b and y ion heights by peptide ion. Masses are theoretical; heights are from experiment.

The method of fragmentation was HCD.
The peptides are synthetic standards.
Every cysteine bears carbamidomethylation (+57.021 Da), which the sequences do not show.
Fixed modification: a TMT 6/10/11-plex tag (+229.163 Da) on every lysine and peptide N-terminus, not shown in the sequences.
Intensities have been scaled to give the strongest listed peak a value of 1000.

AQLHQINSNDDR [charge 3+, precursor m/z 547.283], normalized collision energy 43
BEGIN PEAKS
175.119, 410 "y1"
290.146, 470 "y2"
301.207, 220 "b1"
340.208, 180 "b4²⁺"
404.237, 150 "b5²⁺"
405.173, 30 "y3"
429.266, 1000 "b2"
519.216, 30 "y4"
542.350, 720 "b3"
606.248, 80 "y5"
679.409, 160 "b4"
720.291, 170 "y6"
807.467, 10 "b5"
833.375, 130 "y7"
961.433, 50 "y8"
END PEAKS

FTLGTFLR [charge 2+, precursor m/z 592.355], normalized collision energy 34
BEGIN PEAKS
175.119, 1000 "y1"
288.203, 80 "y2"
377.239, 380 "b1"
435.271, 40 "y3"
478.286, 240 "b2"
591.370, 200 "b3"
593.341, 310 "y5"
648.392, 280 "b4"
706.425, 220 "y6"
749.440, 820 "b5"
807.472, 470 "y7"
896.508, 830 "b6"
1009.592, 390 "b7"
END PEAKS

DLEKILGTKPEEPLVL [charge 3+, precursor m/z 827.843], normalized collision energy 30
BEGIN PEAKS
231.170, 333 "y2"
345.197, 267 "b1"
441.307, 333 "y4"
458.281, 67 "b2"
472.794, 333 "b4²⁺"
529.337, 667 "b5²⁺"
585.879, 667 "b6²⁺"
587.324, 133 "b3"
614.389, 267 "b7²⁺"
664.913, 200 "b8²⁺"
769.474, 133 "y12²⁺"
796.445, 200 "y7"
843.542, 1000 "b9²⁺"
956.590, 267 "b11²⁺"
1021.111, 733 "b12²⁺"
1069.166, 133 "y15²⁺"
1069.637, 200 "b13²⁺"
1126.179, 333 "b14²⁺"
1153.703, 133 "y8"
1311.772, 133 "y10"
END PEAKS

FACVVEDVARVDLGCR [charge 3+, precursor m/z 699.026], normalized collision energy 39
BEGIN PEAKS
175.119, 340 "y1"
335.150, 20 "y2"
377.239, 210 "b1"
392.171, 90 "y3"
438.229, 30 "y7²⁺"
448.276, 170 "b2"
473.748, 50 "y8²⁺"
505.255, 950 "y4"
523.282, 1000 "y9²⁺"
580.796, 210 "y10²⁺"
608.306, 350 "b3"
620.282, 130 "y5"
645.317, 20 "y11²⁺"
688.863, 100 "b10²⁺"
694.851, 40 "y12²⁺"
707.375, 380 "b4"
719.350, 130 "y6"
738.398, 20 "b11²⁺"
744.385, 30 "y13²⁺"
795.911, 430 "b12²⁺"
806.443, 120 "b5"
824.401, 50 "y14²⁺"
852.453, 30 "b13²⁺"
859.919, 110 "y15²⁺"
880.964, 60 "b14²⁺"
935.486, 60 "b6"
960.979, 60 "b15²⁺"
1045.557, 20 "y9"
1050.513, 210 "b7"
1149.581, 10 "b8"
1220.618, 10 "b9"
END PEAKS